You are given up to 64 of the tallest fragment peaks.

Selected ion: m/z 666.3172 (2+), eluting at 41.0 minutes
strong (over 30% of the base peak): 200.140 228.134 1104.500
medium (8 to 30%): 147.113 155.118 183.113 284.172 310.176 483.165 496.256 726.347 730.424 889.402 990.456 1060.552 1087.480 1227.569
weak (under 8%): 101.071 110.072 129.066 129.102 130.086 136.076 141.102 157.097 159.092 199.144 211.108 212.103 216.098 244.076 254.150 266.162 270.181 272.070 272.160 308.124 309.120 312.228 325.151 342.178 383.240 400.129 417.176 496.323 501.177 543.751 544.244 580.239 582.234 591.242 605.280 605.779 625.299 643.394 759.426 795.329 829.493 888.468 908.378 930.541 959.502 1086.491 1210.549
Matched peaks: [(129.102, "y1-H2O+"), (130.086, "y1-NH3+"), (136.076, "imm(Y)"), (147.113, "y1+"), (159.092, "imm(W)"), (200.140, "a2+"), (211.108, "b2-NH3+"), (216.098, "int(NT)"), (228.134, "b2+"), (310.176, "y2+"), (325.151, "b3-NH3+"), (342.178, "b3+"), (417.176, "int(TEW)"), (496.256, "y3+"), (543.751, "y8-H2O++"), (544.244, "y8-NH3++"), (580.239, "int(YTEW)"), (625.299, "y4+"), (726.347, "y5+"), (889.402, "y6+"), (990.456, "y7+"), (1086.491, "y8-H2O+"), (1087.480, "y8-NH3+"), (1104.500, "y8+")]
Match: NLNTYTEWYK, probability 99%
Chemical formula: C62H86N14O19
Calculated monoisotopic mass: 1330.6194 Da
Mass error: +0.4 ppm
Cleavages seen: 8 of 9
Order not fixed by the main ion series: N1-L2
Looks chimeric with: VGLTAEEQELIK [z=2] - b2+ 157.097, b3+ 270.181, y6+ 759.426, y7+ 888.468, y8+ 959.502, y9+ 1060.552

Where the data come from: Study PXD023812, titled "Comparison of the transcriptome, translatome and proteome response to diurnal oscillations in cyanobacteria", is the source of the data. This one is from Synechocystis sp. PCC 6803 substr. GT-I. Recorded for this sample: strain: PCC 6803 substrain GT-I; material: cells; medium: BG-11; setting: turbidostat photobioreactor, artificial day-night light regime, 7% CO2. Enzyme used for proteolysis: trypsin. Spectra were recorded on Q Exactive HF using HCD fragmentation.